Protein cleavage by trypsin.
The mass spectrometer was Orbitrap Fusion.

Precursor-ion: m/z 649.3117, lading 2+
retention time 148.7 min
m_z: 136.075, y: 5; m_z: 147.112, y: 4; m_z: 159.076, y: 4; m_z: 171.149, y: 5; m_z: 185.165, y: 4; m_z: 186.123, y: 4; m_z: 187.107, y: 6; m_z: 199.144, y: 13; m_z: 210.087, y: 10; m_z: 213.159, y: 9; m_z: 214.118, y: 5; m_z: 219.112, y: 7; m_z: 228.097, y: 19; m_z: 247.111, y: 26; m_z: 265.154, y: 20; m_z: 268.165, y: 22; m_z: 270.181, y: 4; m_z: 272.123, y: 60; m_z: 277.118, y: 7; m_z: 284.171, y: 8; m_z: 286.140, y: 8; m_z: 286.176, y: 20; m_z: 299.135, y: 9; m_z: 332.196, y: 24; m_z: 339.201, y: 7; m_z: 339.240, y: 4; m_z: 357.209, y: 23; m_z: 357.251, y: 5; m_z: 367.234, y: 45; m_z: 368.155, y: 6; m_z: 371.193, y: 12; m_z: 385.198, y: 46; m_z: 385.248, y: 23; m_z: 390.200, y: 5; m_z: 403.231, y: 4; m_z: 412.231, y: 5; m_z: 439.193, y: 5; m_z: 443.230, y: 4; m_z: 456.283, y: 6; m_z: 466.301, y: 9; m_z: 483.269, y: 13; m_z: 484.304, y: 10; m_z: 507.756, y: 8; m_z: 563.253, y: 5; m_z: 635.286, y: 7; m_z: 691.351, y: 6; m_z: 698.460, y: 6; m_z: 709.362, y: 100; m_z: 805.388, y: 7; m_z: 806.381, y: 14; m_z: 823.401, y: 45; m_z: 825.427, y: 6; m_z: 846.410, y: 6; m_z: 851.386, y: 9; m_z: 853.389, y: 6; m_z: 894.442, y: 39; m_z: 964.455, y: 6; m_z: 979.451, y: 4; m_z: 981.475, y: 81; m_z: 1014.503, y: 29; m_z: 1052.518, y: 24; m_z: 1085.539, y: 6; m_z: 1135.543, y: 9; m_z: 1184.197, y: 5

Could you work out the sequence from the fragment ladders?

The precursor at m/z 649.3117 with charge 2+ has a neutral mass of 1296.609 Da.

y series, reading in from the C-terminus, initial value water plus a proton (19.018):
y1 147.112: +128.094 = K
y2 284.171: +137.059 = H
y3 412.231: +128.060 = Q
y4 483.269: +71.038 = A
y6 709.362: +226.093 = a gap that fits E + P (order open)
y7 823.401: +114.039 = N
y8 894.442: +71.041 = A
y9 981.475: +87.033 = S
y10 1052.518: +71.043 = A
Last y ion to whole peptide (MH+): 245.10 = a gap that fits M + N (order open)

Partial sequence: [gap 245.10]ASAN[gap 226.093]AQHK.

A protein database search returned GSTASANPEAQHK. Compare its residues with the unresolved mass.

Gap 245.10 -> GST (245.101)
Gap 226.093 -> PE (226.095)
Its calculated mass is 1296.606 Da, and the precursor gives 1296.609.

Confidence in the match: 99%
Interpreted peaks:
m/z 147.112: y1+
m/z 284.171: y2+
m/z 412.231: y3+
m/z 483.269: y4+
m/z 709.362: y6+
m/z 823.401: y7+
m/z 894.442: y8+
m/z 981.475: y9+
m/z 1052.518: y10+
m/z 691.351: y6-H2O+
m/z 805.388: y7-H2O+
m/z 806.381: y7-NH3+
m/z 964.455: y9-NH3+
m/z 1135.543: y11-H2O+
m/z 228.097: b3-H2O+
m/z 299.135: b4-H2O+
m/z 159.076: int. AS
m/z 563.253: int. PEAQH